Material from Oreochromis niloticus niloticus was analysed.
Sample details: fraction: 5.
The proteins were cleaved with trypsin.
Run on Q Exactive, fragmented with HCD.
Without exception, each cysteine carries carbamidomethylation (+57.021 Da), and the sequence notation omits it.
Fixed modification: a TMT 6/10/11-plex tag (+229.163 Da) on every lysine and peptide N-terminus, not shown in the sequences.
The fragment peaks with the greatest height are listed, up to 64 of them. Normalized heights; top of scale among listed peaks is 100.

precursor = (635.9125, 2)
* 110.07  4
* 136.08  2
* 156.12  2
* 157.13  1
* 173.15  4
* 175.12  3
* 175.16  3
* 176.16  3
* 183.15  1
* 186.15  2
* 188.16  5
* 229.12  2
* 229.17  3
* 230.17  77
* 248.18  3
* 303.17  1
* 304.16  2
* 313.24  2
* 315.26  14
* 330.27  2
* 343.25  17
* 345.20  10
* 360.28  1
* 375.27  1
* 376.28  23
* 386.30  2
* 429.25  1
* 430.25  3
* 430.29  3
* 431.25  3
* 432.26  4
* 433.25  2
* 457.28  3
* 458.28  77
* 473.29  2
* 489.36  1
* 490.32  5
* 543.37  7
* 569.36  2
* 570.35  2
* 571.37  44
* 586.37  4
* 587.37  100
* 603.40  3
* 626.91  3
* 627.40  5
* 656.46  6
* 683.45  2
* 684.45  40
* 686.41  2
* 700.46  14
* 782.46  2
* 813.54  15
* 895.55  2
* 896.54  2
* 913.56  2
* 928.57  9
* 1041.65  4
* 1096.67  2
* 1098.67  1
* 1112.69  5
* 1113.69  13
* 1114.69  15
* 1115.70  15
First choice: IDIIPNK (low); or LDILPNK (low)
Measured neutral mass: 1269.810 Da
Fragment annotation for the first candidate:
mz,ion
376.28,y_1
490.32,y_2
587.37,y_3
700.46,y_4
813.54,y_5
928.57,y_6
343.25,b_1
458.28,b_2
571.37,b_3
684.45,b_4
895.55,b_6
473.29,y_2-17
569.36,y_3-18
570.35,y_3-17
315.26,a_1
430.29,a_2
543.37,a_3
656.46,a_4
626.91,precursor-18^2
627.40,precursor-17^2
229.12,internal DI
230.17,tag ion